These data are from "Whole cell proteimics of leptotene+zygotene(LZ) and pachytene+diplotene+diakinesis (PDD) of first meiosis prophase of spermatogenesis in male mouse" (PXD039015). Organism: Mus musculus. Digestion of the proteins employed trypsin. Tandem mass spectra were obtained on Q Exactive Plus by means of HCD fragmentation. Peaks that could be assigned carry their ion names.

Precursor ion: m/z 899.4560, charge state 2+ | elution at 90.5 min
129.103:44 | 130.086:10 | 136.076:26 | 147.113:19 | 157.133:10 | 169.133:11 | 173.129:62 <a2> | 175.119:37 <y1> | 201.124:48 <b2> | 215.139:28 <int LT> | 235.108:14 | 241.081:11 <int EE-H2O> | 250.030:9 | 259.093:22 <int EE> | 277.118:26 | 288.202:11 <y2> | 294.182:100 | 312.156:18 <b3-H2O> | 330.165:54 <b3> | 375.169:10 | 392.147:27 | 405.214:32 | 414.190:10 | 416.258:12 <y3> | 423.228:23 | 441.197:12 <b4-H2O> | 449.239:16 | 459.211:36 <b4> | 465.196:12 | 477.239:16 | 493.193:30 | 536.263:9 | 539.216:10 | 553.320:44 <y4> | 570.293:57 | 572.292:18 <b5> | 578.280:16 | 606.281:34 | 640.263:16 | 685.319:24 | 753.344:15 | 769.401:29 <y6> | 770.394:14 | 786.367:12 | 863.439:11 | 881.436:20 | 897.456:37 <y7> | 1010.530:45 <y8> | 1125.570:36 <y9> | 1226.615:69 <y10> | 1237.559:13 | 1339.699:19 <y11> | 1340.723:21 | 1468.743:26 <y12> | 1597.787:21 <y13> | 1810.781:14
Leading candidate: TVEELTDLQTDHQLR [near certain]
Elemental formula: C75H124N22O29
Bond coverage: 12 of 14
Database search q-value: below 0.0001
Protein: Cilia- and flagella-associated protein 418 (Cfap418, Q3UJP5)
Precursor neutral mass: 1796.897 Da
Stretches of unproven order: T1-V2, T10-D11